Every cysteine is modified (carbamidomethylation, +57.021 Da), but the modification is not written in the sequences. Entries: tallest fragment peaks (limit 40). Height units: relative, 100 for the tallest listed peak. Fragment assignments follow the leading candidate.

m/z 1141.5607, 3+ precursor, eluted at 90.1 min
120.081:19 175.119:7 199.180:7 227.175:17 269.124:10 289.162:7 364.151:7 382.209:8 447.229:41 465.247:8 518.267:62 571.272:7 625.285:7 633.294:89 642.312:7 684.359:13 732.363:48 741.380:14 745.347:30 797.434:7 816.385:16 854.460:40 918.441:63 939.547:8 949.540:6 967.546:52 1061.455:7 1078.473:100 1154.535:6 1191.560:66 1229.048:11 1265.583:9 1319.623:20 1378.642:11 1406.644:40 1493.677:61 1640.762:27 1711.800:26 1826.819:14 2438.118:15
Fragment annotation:
y9: 1078.473
y6: 633.294
y10: 1191.560
y8: 918.441
y5: 518.267
y13: 1493.677
b9: 967.546
y7: 732.363
y4: 447.229
y12: 1406.644
b8: 854.460
y14: 1640.762
y15: 1711.800
y11: 1319.623
immonium F: 120.081
b2: 227.175
y22-H2O: 2438.118
y16: 1826.819
b6: 684.359
int PNG: 269.124
int GLPN: 382.209
a9: 939.547
y9-NH3: 1061.455
b7: 797.434
int TFD: 364.151
y2: 289.162
y1: 175.119
a2: 199.180
b9-H2O: 949.540
Interpretation: ILVQDDLGLPNGLTFDAFSSQLCWVDAGTNR
Certainty: 99%
PTMs: only the fixed ones | Calculated monoisotopic mass: 3421.6613 Da | Precursor error: -0.3 ppm | Explained intensity: 88% | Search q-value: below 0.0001 | From protein: Nidogen-1 (NID1, P14543) | Position in protein: 1102-1132 | Species: Homo sapiens | Precursor neutral mass: 3421.660 Da | Order not shown by the fragments: V3-D6, P10-F15, G28-T29

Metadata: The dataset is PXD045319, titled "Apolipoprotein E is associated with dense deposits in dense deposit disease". Sampled organism(s): Homo sapiens. The study compares the glomerular proteome of two forms of C3 glomerulopathy, dense deposit disease and C3 glomerulonephritis, to explain why deposits appear dense only in dense deposit disease. Glomeruli were laser-microdissected from kidney biopsies of patient cases and controls and analysed by label-free LC-MS/MS. Sample conditions: material: laser-microdissected glomeruli (FFPE kidney biopsy). Digestion was done with trypsin.